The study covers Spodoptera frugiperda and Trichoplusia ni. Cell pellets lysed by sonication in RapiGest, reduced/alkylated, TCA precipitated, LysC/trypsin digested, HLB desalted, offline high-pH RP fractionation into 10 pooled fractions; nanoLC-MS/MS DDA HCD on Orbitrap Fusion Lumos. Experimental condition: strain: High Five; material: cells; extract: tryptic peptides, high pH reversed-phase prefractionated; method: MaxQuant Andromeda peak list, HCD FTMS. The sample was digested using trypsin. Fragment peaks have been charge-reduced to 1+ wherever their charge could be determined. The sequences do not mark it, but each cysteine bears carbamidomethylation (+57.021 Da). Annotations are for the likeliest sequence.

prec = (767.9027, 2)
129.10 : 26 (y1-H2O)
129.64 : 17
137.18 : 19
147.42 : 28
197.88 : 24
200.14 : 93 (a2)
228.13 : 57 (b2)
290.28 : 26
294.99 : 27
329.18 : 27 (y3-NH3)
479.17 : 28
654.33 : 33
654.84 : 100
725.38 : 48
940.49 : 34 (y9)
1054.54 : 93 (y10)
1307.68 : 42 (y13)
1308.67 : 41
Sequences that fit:
1. NLGPVNGHLTGEQAK - 60%
Measured neutral mass: 1533.791 Da